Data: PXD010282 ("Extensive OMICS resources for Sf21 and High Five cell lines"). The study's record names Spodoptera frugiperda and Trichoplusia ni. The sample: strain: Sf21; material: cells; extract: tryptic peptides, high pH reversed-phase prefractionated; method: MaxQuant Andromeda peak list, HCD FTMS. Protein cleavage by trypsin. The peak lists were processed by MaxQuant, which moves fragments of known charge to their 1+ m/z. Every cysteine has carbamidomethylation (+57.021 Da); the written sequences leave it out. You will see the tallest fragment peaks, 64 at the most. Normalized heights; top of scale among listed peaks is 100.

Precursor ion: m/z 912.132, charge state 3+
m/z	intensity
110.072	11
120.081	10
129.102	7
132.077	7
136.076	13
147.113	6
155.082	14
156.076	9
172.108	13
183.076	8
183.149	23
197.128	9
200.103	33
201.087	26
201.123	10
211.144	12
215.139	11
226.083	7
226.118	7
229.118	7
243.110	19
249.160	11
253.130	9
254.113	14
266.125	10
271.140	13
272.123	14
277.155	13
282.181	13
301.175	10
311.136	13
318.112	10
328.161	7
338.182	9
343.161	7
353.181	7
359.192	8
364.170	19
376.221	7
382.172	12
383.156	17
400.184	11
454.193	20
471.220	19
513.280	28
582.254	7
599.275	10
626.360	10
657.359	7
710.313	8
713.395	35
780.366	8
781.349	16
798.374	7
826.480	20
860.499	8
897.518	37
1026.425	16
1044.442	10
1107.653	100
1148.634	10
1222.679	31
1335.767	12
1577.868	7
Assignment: QAAEAQQAMDINQLDPIAISLHQTK (confident, 99%)
Intensity explained: 80%
Bond coverage: 18 of 24
Neutral mass: 2733.374 Da
Ion assignments: 110.072 -> imm H, 129.102 -> y1-H2O, 147.113 -> y1, 172.108 -> a2, 183.076 -> b2-NH3, 183.149 -> internal PI-CO, 200.103 -> b2, 201.087 -> internal AE, 201.123 -> internal IS, 211.144 -> internal PI, 229.118 -> internal DI, 243.110 -> internal NQ, 253.130 -> b3-H2O, 254.113 -> b3-NH3, 266.125 -> internal HQ, 271.140 -> b3, 272.123 -> internal AAE, 282.181 -> internal PIA, 318.112 -> internal AMD, 328.161 -> internal AQQ, 338.182 -> internal SLH, 343.161 -> internal DIN, 359.192 -> y3-NH3, 376.221 -> y3, 382.172 -> b4-H2O, 383.156 -> b4-NH3, 400.184 -> b4, 454.193 -> b5-NH3, 471.220 -> b5, 513.280 -> y4, 582.254 -> b6-NH3, 599.275 -> b6, 626.360 -> y5, 710.313 -> b7-NH3, 713.395 -> y6, 780.366 -> b8-H2O, 781.349 -> b8-NH3, 798.374 -> b8, 826.480 -> y7, 897.518 -> y8, 1026.425 -> b10-H2O, 1044.442 -> b10, 1107.653 -> y10, 1222.679 -> y11, 1335.767 -> y12, 1577.868 -> y14